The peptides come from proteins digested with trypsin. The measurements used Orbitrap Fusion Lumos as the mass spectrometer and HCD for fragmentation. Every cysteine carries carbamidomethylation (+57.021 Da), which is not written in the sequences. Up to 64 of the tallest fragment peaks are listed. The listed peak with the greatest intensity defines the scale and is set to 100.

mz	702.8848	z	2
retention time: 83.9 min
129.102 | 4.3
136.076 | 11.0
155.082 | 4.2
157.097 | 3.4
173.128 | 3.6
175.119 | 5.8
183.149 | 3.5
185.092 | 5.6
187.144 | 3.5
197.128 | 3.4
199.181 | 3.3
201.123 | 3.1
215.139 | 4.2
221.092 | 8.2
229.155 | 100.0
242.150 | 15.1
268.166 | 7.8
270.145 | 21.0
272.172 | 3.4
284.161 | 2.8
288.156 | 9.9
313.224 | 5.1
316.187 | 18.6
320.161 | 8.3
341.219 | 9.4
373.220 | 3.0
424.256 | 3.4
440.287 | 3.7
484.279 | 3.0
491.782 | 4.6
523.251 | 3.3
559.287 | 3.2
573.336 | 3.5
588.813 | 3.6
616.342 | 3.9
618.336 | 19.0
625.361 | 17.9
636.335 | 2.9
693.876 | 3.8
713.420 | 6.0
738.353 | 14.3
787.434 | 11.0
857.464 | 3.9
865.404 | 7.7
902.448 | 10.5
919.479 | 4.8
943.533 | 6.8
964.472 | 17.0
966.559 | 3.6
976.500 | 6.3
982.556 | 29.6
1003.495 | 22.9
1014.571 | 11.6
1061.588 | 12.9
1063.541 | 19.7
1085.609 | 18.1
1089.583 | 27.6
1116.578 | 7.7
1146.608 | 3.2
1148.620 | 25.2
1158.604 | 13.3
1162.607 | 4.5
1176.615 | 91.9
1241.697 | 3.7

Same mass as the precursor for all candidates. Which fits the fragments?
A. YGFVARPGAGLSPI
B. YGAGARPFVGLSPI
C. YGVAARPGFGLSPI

Chosen: C (YGVAARPGFGLSPI). b and y ions that find a matching peak: 9 for A, 9 for B and 15 for C.

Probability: 0.99
Marked peaks: {"129.10": "GV-CO internal", "136.08": "imm. Y", "155.08": "PG internal", "157.10": "GV internal", "173.13": "LS-CO internal", "185.09": "SP internal", "201.12": "LS internal", "221.09": "b2", "229.16": "y2", "242.15": "VAA internal", "316.19": "y3", "320.16": "b3", "559.29": "PGFGLS internal", "588.81": "b12++", "618.34": "b6", "693.88": "prec-H2O++", "787.43": "y8", "902.45": "b9-NH3", "919.48": "b9", "943.53": "y9", "976.50": "b10", "1014.57": "y10", "1061.59": "a11", "1085.61": "y11", "1089.58": "b11", "1148.62": "a12", "1158.60": "b12-H2O", "1176.62": "b12", "1241.70": "y13"}